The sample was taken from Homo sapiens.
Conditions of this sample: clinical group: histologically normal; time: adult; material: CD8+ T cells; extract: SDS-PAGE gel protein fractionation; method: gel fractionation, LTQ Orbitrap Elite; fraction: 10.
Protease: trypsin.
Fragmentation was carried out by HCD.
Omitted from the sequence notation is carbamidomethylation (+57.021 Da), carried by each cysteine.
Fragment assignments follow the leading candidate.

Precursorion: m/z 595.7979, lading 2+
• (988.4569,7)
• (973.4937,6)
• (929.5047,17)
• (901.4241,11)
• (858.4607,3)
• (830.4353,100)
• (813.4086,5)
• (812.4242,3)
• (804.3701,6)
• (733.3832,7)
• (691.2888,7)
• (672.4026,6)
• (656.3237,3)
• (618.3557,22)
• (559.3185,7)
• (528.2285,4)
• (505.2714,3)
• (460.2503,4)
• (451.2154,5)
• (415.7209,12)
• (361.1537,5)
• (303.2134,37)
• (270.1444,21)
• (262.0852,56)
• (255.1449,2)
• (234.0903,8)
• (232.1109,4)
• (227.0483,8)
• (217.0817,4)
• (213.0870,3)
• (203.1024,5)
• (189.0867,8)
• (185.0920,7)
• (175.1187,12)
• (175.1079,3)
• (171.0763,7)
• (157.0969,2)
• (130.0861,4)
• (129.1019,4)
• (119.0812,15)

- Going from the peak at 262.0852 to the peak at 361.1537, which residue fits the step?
  The gap comes to 99.0685. The residue that fits is valine (V), residue mass 99.0684.

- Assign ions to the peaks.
  - y1, 175.12
- y2, 303.21
- y4, 505.27
- y5, 618.36
- y6, 733.38
- y7, 830.44
- y7++, 415.72
- y8, 929.50
- b2, 262.09
- b3, 361.15
- y7-H2O, 812.42
- y7-NH3, 813.41
- a2, 234.09
- int. PD-CO, 185.09
- int. PD, 213.09
- int. PDLSD, 528.23
- int. PDLSDK, 656.32

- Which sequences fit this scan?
  TCVPDLSDKR (confidence 99%)

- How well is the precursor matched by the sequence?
  Using the theoretical m/z of 595.7953, one obtains an error of +4.3 ppm.

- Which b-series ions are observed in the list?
  b2 and b3.

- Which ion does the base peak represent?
  m/z 830.4353 represents y7, namely the last 7 residues (PDLSDKR), charge 1+.

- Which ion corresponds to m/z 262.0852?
  Assignment for m/z 262.0852: b2, i.e. the first 2 residues (TC), charge 1+.